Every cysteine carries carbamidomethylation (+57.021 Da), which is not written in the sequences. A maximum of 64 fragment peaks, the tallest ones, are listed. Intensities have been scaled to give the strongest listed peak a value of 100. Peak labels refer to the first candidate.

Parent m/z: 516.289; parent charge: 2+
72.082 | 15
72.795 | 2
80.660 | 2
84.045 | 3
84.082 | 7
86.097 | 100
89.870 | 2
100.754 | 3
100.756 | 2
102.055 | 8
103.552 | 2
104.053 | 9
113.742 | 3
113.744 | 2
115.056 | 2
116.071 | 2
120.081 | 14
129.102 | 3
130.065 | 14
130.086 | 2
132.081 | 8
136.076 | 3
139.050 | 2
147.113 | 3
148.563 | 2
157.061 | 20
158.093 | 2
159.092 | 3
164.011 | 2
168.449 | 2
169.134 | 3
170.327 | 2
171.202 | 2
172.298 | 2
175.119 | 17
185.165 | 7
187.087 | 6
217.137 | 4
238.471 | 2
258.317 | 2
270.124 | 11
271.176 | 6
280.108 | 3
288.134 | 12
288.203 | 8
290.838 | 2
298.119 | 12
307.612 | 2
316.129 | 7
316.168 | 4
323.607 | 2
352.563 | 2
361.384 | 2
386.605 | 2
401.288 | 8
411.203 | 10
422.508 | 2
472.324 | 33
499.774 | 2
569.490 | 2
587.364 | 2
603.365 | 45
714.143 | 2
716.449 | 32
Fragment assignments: imm(L/I) (86.10) | y5+ (603.37) | y4+ (472.32) | y6+ (716.45) | y1+ (175.12) | a2+ (288.13) | b2-H2O+ (298.12) | b3-H2O+ (411.20) | imm(M) (104.05) | a1+ (102.06) | y2+ (288.20) | y3+ (401.29) | b2+ (316.13) | y2-NH3+ (271.18) | internal LMA (316.17) | imm(W) (159.09) | imm(E-H2O) (84.05) | y1-NH3+ (158.09)
Candidate: EWLMALIR [confident]
PTMs: none | Elemental formula: C48H78N12O11S | Calculated mass: 1030.5634 Da | Bonds covered: 6 of 7 | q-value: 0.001 | Observed mass: 1030.563 Da | Residues whose order the peaks leave open: E1-W2

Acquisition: The peptides come from proteins digested with trypsin. The experiment used Q Exactive as its mass spectrometer.